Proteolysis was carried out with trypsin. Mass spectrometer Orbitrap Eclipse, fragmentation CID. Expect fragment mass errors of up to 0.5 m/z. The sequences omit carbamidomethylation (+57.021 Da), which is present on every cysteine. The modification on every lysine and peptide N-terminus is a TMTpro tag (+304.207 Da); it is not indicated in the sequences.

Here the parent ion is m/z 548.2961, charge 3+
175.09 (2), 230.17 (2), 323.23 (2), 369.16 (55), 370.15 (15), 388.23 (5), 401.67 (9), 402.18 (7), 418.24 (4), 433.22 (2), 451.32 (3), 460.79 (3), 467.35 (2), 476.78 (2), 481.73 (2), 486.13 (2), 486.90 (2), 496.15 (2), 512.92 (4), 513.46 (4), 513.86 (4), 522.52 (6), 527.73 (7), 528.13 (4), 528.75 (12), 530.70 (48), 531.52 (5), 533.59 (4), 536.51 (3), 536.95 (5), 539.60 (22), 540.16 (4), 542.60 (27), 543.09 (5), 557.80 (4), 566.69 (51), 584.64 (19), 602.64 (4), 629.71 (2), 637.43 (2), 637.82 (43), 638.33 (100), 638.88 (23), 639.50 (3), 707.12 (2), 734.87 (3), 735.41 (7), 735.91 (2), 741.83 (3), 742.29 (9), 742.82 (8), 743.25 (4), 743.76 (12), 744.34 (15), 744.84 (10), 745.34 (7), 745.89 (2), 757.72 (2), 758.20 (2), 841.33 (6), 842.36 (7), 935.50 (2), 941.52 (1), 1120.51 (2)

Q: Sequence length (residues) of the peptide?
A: Its length is 12 residues.

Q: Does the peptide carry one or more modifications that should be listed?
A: No reportable modification.

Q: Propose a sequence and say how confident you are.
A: IGNGRPYPDHGR, 99%

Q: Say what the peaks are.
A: y3 at 369.16, y6 at 744.34, y7 at 841.33, y9++ at 527.73, y10++ at 584.64, b1 at 418.24, b5++ at 401.67, b9++ at 638.33, b11++ at 734.87, prec-H2O+++ at 542.60, y3 isotope at 370.15